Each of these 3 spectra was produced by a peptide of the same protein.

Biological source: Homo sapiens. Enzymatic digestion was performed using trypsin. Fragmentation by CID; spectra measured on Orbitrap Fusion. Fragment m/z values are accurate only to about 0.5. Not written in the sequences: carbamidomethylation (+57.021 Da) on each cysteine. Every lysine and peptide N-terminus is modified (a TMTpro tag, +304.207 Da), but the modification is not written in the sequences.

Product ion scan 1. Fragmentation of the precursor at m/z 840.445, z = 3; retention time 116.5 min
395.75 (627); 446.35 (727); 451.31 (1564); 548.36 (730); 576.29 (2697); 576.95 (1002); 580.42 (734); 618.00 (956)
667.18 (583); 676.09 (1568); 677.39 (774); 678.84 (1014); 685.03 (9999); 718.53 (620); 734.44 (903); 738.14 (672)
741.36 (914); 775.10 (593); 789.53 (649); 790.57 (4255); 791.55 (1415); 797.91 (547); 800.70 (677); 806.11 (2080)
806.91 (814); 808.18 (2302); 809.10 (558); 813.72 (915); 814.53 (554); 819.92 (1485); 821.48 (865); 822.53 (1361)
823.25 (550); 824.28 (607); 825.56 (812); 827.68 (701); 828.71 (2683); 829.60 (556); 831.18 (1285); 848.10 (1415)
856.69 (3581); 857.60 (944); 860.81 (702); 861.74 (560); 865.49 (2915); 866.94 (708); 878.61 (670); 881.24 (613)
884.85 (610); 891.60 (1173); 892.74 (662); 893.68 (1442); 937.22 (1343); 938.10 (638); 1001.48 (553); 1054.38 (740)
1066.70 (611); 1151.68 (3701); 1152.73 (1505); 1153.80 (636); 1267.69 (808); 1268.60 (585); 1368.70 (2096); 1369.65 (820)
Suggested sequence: GMQLSGSTSNTPYTPLEK (prob. 0.99)
Interpreted peaks: 451.31 [y1 +K], 580.42 [y2 +E], 790.57 [y4 +PL], 395.75 [y4^2+], 891.60 [y5 +T], 446.35 [y5^2+], 1151.68 [y7 +PY], 576.29 [y7^2+], 893.68 [y14^2+], 734.44 [b4], 878.61 [b6 +SG], 1066.70 [b8 +ST], 1267.69 [b10 +SN], 1368.70 [b11 +T], 685.03 [b11^2+], 865.49 [b14^2+ +PYT], 718.53 [y10-H2O^2+], 676.09 [b11-H2O^2+], 806.11 [b13-H2O^2+], 856.69 [b14-H2O^2+], 821.48 [b5 or y12^2+], 791.55 [y4 isotope], 892.74 [y5 isotope], 1152.73 [y7 isotope], 1268.60 [b10 isotope], 1369.65 [b11 isotope]

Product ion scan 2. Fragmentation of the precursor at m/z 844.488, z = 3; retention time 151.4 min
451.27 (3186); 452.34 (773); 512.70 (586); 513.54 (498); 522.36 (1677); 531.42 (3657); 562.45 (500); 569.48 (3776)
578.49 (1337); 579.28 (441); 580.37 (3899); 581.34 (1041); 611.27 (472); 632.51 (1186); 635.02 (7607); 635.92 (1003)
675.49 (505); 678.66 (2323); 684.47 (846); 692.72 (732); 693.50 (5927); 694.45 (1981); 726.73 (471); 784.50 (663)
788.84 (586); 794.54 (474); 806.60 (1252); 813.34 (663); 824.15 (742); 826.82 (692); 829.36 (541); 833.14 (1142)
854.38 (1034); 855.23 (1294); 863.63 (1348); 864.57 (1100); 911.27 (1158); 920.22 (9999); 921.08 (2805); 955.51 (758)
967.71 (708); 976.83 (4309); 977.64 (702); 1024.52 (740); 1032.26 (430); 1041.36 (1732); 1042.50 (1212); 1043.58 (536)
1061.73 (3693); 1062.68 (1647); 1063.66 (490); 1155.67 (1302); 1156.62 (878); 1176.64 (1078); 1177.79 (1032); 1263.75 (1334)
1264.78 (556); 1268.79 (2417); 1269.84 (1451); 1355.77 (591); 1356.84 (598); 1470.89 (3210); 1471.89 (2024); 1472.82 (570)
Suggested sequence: LLNFYSLISDPTGILEK (prob. 0.99)
Interpreted peaks: 451.27 [y1 +K], 580.37 [y2 +E], 693.50 [y3 +L], 806.60 [y4 +I], 863.63 [y5 +G], 1061.73 [y7 +PT], 1176.64 [y8 +D], 1263.75 [y9 +S], 632.51 [y9^2+], 531.42 [b2 +LL], 955.51 [b5 +NFY], 1155.67 [b7 +SL], 578.49 [b7^2+], 1268.79 [b8 +I], 635.02 [b8^2+], 1355.77 [b9 +S], 678.66 [b9^2+], 1470.89 [b10 +D], 784.50 [b11^2+ +P], 920.22 [b14^2+ +TGI], 976.83 [b15^2+ +L], 1041.36 [b16^2+ +E], 562.45 [y2-H2O], 675.49 [y3-H2O], 1024.52 [b6-H2O], 911.27 [b14-H2O^2+], 967.71 [b15-H2O^2+], 1032.26 [b16-H2O^2+], 452.34 [y1 isotope], 581.34 [y2 isotope], 694.45 [y3 isotope], 1062.68 [y7 isotope], 1156.62 [b7 isotope], 1264.78 [y9 isotope], 1269.84 [b8 isotope], 1356.84 [b9 isotope], 1471.89 [b10 isotope]

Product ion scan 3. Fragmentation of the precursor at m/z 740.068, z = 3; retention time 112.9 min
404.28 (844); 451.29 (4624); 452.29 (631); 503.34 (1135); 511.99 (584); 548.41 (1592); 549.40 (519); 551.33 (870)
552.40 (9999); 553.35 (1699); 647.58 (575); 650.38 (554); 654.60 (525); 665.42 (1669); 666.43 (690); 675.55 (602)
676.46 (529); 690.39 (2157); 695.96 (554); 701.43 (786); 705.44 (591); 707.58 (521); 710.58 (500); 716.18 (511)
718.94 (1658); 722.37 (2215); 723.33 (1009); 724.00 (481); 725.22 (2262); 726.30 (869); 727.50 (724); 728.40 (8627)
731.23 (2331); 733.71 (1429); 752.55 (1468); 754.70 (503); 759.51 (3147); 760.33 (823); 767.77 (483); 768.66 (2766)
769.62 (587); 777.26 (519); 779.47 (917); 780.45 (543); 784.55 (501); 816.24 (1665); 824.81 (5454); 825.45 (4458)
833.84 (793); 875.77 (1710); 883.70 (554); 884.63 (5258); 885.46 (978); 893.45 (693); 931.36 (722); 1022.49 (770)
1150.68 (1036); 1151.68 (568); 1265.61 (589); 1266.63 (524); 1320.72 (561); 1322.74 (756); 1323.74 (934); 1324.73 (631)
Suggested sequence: VVFENEQDNSSLTK (prob. 0.99)
Interpreted peaks: 451.29 [y1 +K], 552.40 [y2 +T], 665.42 [y3 +L], 752.55 [y4 +S], 404.28 [b1 +V], 503.34 [b2 +V], 650.38 [b3 +F], 779.47 [b4 +E], 893.45 [b5 +N], 1022.49 [b6 +E], 1150.68 [b7 +Q], 1265.61 [b8 +D], 690.39 [b9^2+ +N], 833.84 [b12^2+ +SSL], 884.63 [b13^2+ +T], 768.66 [b11-H2O^2+], 824.81 [b12-H2O^2+], 452.29 [y1 isotope], 553.35 [y2 isotope], 666.43 [y3 isotope], 780.45 [b4 isotope], 1151.68 [b7 isotope], 1266.63 [b8 isotope]

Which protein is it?
Bridge-like lipid transfer protein family member 1 (BLTP1, Q2LD37).